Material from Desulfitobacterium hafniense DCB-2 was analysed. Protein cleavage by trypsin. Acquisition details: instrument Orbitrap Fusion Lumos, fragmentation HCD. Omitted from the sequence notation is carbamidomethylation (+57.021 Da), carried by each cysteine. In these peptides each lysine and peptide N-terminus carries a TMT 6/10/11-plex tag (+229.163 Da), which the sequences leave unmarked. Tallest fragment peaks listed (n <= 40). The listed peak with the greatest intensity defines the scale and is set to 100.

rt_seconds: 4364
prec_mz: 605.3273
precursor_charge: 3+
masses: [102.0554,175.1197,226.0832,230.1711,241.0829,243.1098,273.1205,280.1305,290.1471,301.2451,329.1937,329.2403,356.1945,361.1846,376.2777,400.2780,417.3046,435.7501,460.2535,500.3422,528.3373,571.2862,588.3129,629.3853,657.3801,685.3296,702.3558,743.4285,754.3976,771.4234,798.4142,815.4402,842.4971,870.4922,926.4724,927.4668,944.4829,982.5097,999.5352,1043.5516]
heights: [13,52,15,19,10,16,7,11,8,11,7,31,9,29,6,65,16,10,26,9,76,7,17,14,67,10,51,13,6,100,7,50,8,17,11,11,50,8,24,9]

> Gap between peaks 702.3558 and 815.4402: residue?
gap=113.0844; residue=leucine or isoleucine (L/I); residue mass=113.0841

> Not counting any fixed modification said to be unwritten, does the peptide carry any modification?
No, nothing to report.

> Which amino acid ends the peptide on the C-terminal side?
That is arginine (R).

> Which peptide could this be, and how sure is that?
VAQENVELNQVADR
Confidence in the match: near certain

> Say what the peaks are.
102.0554	imm E
175.1197	y(1)
230.1711	whole tag
243.1098	NQ internal
273.1205	y(2)-NH3
290.1471	y(2)
301.2451	a(1)
329.2403	b(1)
356.1945	LNQ internal
361.1846	y(3)
400.2780	b(2)
460.2535	y(4)
500.3422	a(3)
528.3373	b(3)
571.2862	y(5)-NH3
588.3129	y(5)
629.3853	a(4)
657.3801	b(4)
685.3296	y(6)-NH3
702.3558	y(6)
743.4285	a(5)
754.3976	b(5)-NH3
771.4234	b(5)
798.4142	y(7)-NH3
815.4402	y(7)
842.4971	a(6)
870.4922	b(6)
926.4724	y(8)-H2O
944.4829	y(8)
982.5097	b(7)-NH3
999.5352	b(7)
1043.5516	y(9)

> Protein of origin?
Ribosomal protein L11 methyltransferase (prmA, B8FUN2), residues 209 to 222.

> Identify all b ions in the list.
b1, b2, b3, b4, b5, b6 and b7.

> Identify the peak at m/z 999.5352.
The ion b(7) gives the peak at m/z 999.5352; it corresponds to the first 7 residues (VAQENVE), charge 1+.

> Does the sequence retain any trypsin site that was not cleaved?
None were missed.